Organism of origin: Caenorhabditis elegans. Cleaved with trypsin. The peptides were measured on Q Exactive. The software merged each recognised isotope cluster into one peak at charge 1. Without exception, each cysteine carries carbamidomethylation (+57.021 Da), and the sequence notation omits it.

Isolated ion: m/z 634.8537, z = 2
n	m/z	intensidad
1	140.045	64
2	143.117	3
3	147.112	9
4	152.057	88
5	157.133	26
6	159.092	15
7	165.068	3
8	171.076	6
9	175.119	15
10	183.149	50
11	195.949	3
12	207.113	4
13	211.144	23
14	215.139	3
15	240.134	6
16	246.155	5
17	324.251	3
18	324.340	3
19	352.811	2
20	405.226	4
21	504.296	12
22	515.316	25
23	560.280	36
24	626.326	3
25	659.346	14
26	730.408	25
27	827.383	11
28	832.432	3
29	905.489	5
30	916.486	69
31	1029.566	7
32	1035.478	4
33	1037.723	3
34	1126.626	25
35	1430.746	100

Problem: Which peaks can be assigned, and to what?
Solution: 147.11 -> y1, 515.32 -> y5, 730.41 -> y7, 916.49 -> y8, 1029.57 -> y9, 1126.63 -> y10, 240.13 -> b3, 159.09 -> W immonium

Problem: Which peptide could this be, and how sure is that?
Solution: AAPLWTNPATVK 99%

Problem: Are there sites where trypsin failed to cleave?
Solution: No site was missed.

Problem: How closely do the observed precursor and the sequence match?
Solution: The m/z calculates to 634.8535, so the error is +0.3 ppm.